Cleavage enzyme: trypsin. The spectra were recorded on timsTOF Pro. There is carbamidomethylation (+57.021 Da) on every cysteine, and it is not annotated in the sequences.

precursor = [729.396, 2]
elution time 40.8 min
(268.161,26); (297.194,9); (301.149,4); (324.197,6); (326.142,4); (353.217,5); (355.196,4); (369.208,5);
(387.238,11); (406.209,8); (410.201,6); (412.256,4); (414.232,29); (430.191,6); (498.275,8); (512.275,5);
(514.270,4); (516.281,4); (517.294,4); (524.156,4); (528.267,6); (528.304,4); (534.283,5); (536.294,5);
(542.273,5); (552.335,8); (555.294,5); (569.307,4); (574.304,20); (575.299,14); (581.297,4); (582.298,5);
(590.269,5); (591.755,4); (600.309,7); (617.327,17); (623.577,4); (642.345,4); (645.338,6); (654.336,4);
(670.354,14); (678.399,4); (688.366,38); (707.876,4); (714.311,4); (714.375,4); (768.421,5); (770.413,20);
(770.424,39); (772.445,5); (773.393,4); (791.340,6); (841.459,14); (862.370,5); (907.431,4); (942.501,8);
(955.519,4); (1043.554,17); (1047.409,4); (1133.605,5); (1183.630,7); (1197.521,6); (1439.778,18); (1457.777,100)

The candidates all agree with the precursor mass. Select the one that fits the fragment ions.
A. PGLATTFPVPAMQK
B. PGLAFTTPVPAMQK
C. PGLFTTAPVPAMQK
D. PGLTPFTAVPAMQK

Candidate C, PGLFTTAPVPAMQK.

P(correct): 99%
Peak assignments: 268.161 -> b3+, 406.209 -> y3+, 498.275 -> b5-H2O+, 516.281 -> b5+, 574.304 -> y5+, 617.327 -> b6+, 670.354 -> b7-H2O+, 688.366 -> b7+, 770.424 -> y7+, 841.459 -> y8+, 942.501 -> y9+, 1043.554 -> y10+, 1183.630 -> b12+, 1457.777 -> p+